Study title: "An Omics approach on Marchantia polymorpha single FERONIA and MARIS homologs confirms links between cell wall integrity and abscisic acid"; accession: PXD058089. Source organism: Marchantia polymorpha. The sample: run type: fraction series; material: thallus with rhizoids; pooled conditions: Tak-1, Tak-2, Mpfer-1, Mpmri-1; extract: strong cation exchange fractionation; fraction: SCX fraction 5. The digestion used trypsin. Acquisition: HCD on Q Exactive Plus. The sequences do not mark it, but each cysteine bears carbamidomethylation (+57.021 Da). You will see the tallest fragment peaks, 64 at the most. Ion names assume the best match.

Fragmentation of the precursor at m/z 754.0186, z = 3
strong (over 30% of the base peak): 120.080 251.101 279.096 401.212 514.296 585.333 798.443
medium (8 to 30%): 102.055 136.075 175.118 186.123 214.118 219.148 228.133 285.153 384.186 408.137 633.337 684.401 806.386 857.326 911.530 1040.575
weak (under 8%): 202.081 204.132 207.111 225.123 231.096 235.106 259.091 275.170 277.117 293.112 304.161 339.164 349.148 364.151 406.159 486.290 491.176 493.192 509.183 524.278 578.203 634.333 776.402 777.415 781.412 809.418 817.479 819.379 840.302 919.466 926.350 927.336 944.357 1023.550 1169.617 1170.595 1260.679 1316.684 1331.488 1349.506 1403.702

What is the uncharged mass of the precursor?
2259.034 Da, found by subtracting 1.00728 from the m/z and multiplying the difference by 3.

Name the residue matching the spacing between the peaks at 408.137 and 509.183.
Difference 101.046, in line with threonine (T) (residue mass 101.048).

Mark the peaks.
102.06: immonium E, 120.08: immonium F, 136.08: immonium Y, 175.12: y1, 186.12: internal-NV-CO, 202.08: internal-SN, 207.11: internal-FS-CO, 214.12: internal-NV, 228.13: internal-LN, 231.10: internal-ET, 235.11: internal-FS, 251.10: a2, 259.09: internal-EE, 277.12: internal-FE, 279.10: b2, 285.15: internal-NVA, 293.11: internal-YE, 304.16: y2, 349.15: internal-SNF, 364.15: internal-SFE, 384.19: y3-NH3, 401.21: y3, 406.16: internal-FEE, 408.14: b3, 491.18: b4-H2O, 493.19: internal-SFEE, 509.18: b4, 514.30: y4, 578.20: b5-H2O, 585.33: y5, 684.40: y6, 781.41: y7-NH3, 798.44: y7, 840.30: b7-NH3, 857.33: b7, 911.53: y8, 926.35: b8-H2O, 927.34: b8-NH3, 944.36: b8, 1023.55: y9-NH3, 1040.58: y9, 1169.62: y10, 1316.68: y11, 1331.49: b11-H2O, 1349.51: b11, 1403.70: y12

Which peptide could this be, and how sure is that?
{"DYETSNFSFEELNVAIPER": 0.99}

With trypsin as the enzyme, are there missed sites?
Missed cleavages: none.

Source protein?
NAD-dependent epimerase/dehydratase domain-containing protein (AXG93_392s1180, A0A176WRN6), residues 140 to 158.

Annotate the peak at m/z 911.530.
The signal at m/z 911.530 corresponds to y8, namely the last 8 residues (LNVAIPER), charge 1+.

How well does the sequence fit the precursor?
Calculated m/z 754.0183 implies an error of +0.4 ppm.